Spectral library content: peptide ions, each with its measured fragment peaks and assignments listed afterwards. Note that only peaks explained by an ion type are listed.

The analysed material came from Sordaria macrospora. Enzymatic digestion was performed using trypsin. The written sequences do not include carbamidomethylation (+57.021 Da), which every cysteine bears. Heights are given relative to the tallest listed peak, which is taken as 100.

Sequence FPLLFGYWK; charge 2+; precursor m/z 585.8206
813.4293 / 100 y6
120.0810 / 87 F immonium
926.5122 / 80 y7
700.3442 / 76 y5
183.1491 / 57 int PL-CO
211.1436 / 54 int PL
217.1331 / 46 a2
245.1279 / 38 b2
333.1915 / 37 y2
512.2859 / 34 y8++
553.2771 / 28 y4
1023.5657 / 27 y8
86.0968 / 26 L/I immonium
159.0914 / 23 W immonium
324.2269 / 22 int PLL
147.1125 / 16 y1
358.2124 / 15 b3
129.1021 / 14 y1-H2O
368.1585 / 13 int FGY
130.0858 / 12 y1-NH3
471.2949 / 11 b4
496.2535 / 10 y3
443.3006 / 10 a4
136.0752 / 9 Y immonium
554.2383 / 9 int FGYW
691.3793 / 8 int PLLFGY
84.0810 / 8 K-NH3 immonium
199.1806 / 6 int LL-CO
350.1513 / 4 int YW
318.1814 / 4 int LFG
481.2414 / 3 int LFGY
316.1652 / 3 y2-NH3
261.1599 / 3 int LF
340.2043 / 2 b3-H2O
227.1745 / 2 int LL
Confidence: 99%

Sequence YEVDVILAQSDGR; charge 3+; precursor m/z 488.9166
633.2935 / 100 y6
232.1401 / 83 y2
562.2585 / 68 y5
434.1989 / 55 y4
746.3788 / 53 y7
507.2064 / 44 b4
293.1125 / 44 b2
606.2772 / 31 b5
545.2308 / 25 y5-NH3
136.0755 / 24 Y immonium
719.3590 / 18 b6
347.1656 / 17 y3
265.1182 / 16 a2
578.2821 / 15 a5
392.1814 / 15 b3
544.2472 / 13 y5-H2O
328.1867 / 13 int DVI
272.6268 / 12 y5-H2O++
200.1028 / 11 int AQ
314.1699 / 11 int VDV
443.2125 / 10 int EVDV
157.1337 / 8 int LA-CO
175.1187 / 8 y1
158.0917 / 7 y1-NH3
185.1279 / 7 int LA
101.0710 / 7 Q immonium
344.1449 / 6 int EVD
326.1333 / 6 int EVD-H2O
588.2638 / 6 b5-H2O
427.2556 / 5 int VDVI
616.2705 / 4 y6-NH3
417.1725 / 4 y4-NH3
615.2845 / 4 y6-H2O
728.3655 / 4 y7-H2O
441.2715 / 4 int DVIL
227.1749 / 4 int IL
729.3535 / 3 y7-NH3
281.6336 / 3 y5++
199.1806 / 2 int IL-CO
Confidence: 99%

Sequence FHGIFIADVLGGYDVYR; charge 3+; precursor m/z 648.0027
829.3829 / 100 y7
901.4554 / 44 b8
942.4570 / 26 y8
1000.5219 / 24 b9
772.3589 / 21 y6
715.3890 / 16 b6
437.2515 / 10 y3
602.3071 / 8 b5
455.2394 / 8 b4
552.2716 / 7 y4
175.1185 / 6 y1
786.4272 / 5 b7
136.0741 / 5 Y immonium
342.1554 / 3 b3
321.1547 / 2 y2-NH3
300.1557 / 2 int IAD
393.1371 / 2 int GGYD
427.2427 / 2 a4
1156.5598 / 2 y10
338.1830 / 2 y2
187.0714 / 1 int AD
318.1823 / 1 int GIF
812.3580 / 1 y7-NH3
171.1123 / 1 int GI
215.1019 / 1 int DV
Confidence: 99%